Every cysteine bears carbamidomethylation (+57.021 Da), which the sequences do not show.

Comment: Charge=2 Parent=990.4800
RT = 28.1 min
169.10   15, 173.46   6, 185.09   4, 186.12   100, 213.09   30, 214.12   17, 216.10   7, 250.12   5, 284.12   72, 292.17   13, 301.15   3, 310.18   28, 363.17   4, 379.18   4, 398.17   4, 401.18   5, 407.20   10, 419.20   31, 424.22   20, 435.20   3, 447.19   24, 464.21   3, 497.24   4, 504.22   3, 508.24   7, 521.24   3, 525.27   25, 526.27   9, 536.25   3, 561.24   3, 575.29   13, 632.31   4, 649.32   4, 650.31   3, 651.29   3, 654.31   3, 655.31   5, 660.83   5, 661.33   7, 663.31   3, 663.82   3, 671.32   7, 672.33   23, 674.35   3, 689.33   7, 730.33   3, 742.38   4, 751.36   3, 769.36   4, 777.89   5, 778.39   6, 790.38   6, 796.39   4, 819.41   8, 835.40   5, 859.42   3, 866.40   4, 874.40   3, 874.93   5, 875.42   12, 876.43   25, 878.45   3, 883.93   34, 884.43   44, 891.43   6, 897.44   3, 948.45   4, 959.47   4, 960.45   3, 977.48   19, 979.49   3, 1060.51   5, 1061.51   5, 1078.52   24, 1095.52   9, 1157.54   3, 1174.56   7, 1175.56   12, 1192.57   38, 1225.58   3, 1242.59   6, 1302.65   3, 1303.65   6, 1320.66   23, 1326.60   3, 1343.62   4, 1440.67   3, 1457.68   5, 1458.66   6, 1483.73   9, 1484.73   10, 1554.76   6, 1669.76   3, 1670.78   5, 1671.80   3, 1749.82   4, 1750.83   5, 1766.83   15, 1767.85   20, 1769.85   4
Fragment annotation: 185.09 internal-PD-28, 186.12 a(2), 213.09 internal-PD, 214.12 b(2), 216.10 internal-NT, 284.12 internal-PDA, 292.17 y(2)-18, 310.18 y(2), 407.20 y(3)-17, 424.22 y(3), 447.19 internal-PDAY, 497.24 b(5), 508.24 y(4)-17, 525.27 y(4), 575.29 internal-PDAYK, 655.31 y(5)-17, 660.83 y(11)^2, 661.33 y(11)^2 iso1, 672.33 y(5), 689.33 internal-PDAYKN, 769.36 y(13)-17^2, 777.89 y(13)^2, 778.39 y(13)^2 iso1, 819.41 y(6), 835.40 y(14)^2, 874.93 y(15)-18^2, 875.42 y(15)-17^2, 876.43 y(7), 883.93 y(15)^2, 884.43 b(8)-18, 959.47 y(8)-18, 960.45 y(8)-17, 977.48 y(8), 1060.51 y(9)-18, 1061.51 y(9)-17, 1078.52 y(9), 1174.56 y(10)-18, 1175.56 y(10)-17, 1192.57 y(10), 1302.65 y(11)-18, 1303.65 y(11)-17, 1320.66 y(11), 1483.73 y(12), 1484.73 y(12) iso1, 1554.76 y(13), 1670.78 b(15), 1749.82 y(15)-17, 1750.83 y(15)-17 iso1, 1766.83 y(15)
Peptide: NVPDAYKNTTGFFTNYK
Assignment confidence: 0.99
Modified residues: none; Elemental formula: C91H130N22O28; Monoisotopic mass: 1978.9425 Da; Error: +1.5 ppm; Share of listed intensity explained: 75%; Protein: ABC transporter, solute-binding protein (HMPREF0397_0709, D5RBX4); Protein positions: 118-134; Species: Fusobacterium nucleatum; Observed mass: 1978.945 Da; Order taken from the database: N1-V2, Y16-K17

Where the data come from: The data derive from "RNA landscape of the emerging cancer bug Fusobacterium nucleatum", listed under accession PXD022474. Source organism: Fusobacterium nucleatum subsp. nucleatum ATCC 23726. Recorded for this sample: strain: ATCC 23726. Digestion was done with trypsin. Instrument: Orbitrap Fusion, HCD.